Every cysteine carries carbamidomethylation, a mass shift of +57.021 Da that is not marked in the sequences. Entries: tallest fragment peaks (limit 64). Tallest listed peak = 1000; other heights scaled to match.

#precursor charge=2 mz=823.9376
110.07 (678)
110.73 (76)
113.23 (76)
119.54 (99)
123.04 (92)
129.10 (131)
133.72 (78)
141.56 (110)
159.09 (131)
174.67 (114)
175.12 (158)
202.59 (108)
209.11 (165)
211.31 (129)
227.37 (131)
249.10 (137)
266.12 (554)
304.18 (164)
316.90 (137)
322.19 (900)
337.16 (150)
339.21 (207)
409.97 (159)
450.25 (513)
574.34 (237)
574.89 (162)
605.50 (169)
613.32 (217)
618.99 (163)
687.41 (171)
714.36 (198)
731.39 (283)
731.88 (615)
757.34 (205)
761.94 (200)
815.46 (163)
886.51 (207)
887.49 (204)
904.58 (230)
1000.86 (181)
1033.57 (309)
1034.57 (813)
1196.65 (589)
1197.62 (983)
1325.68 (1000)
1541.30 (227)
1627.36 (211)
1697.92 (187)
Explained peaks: 1325.68 -> y11, 1197.62 -> y10, 322.19 -> b3, 1034.57 -> y9, 110.07 -> imm H, 731.88 -> y12++, 266.12 -> int. HQ, 450.25 -> b4, 574.34 -> y5, 613.32 -> b5, 887.49 -> y8, 687.41 -> y6, 209.11 -> int. AH, 304.18 -> b3-H2O, 175.12 -> y1, 337.16 -> int. AHQ
Candidate peptides:
* IAHQYFAQ(+0.98)LSALQR (98%)
Modified residues: deamidation on Q8
Molecular formula: C75H115N21O21
Precursor error: +1.8 ppm
Explained intensity: 57%
Bonds covered: 8 of 13
Protein: Carbohydrate sulfotransferase 8 (CHST8, Q9H2A9)
Position in protein: 387-400
Precursor neutral mass: 1645.861 Da
Residues the ladder does not order: I1-A2, A7-Q8, S10-Q13

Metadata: The specimen is from Homo sapiens. Digestion was done with trypsin. Ions fragmented via HCD.